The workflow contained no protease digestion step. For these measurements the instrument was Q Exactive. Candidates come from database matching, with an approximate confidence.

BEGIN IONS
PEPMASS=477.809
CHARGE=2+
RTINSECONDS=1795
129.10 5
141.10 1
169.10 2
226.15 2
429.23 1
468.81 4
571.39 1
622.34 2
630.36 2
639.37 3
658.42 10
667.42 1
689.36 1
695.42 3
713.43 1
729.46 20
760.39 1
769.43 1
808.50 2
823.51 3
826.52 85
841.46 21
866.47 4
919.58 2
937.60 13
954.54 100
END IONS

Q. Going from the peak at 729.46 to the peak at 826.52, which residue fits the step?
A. The residue matching the gap of 97.06 is proline (P), residue mass 97.05.

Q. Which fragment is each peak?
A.
571.39  y5
658.42  y6
729.46  y7
826.52  y8
226.15  b2
823.51  b8
808.50  y8-18
468.81  parent-18^2+
141.10  internal PA-28
169.10  internal PA

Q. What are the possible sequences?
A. KPASVRALL
How sure: secure, 99%
Runners-up: none found

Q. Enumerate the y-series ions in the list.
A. y5, y6, y7 and y8.